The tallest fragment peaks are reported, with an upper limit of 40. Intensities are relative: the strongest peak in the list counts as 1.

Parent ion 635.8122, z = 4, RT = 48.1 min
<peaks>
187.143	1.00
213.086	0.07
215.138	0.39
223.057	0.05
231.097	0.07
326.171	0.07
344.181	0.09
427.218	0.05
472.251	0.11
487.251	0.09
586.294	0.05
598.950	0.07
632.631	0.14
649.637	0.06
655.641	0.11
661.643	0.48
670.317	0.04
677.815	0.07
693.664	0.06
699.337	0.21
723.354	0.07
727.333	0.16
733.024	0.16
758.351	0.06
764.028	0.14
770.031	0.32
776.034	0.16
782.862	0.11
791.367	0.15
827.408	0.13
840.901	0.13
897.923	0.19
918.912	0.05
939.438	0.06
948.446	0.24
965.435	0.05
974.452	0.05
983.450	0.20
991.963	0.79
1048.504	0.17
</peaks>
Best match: TLETISTNVQNHNDLHHNPNNK (0.99)
Elemental formula: C105H166N36O38 | Theoretical neutral mass: 2539.2164 Da | Backbone bonds with an ion: 13 of 21 | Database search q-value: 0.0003 | From protein: RAP domain-containing protein (POCTA_138.1.T0120374, A0A8S1SNH2) | Location: 364-385
Interpreted peaks: a2 = 187.143, ET-18 internal = 213.086, b2 = 215.138, ET internal = 231.097, b3-18 = 326.171, b3 = 344.181, b4-18 = 427.218, y4 = 472.251, y8(2+) = 487.251, y5 = 586.294, y15(3+) = 598.950, y16(3+) = 632.631, y17(3+) = 661.643, y11(2+) = 670.317, y18(3+) = 699.337, y6 = 723.354, y12(2+) = 727.333, y19(3+) = 733.024, y20(3+) = 776.034, y13(2+) = 791.367, y15(2+) = 897.923, y16-18(2+) = 939.438, y16(2+) = 948.446, y17-17(2+) = 983.450, y17(2+) = 991.963, y18(2+) = 1048.504

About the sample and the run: Proteins were proteolysed with trypsin. The spectra were recorded on LTQ Orbitrap Elite.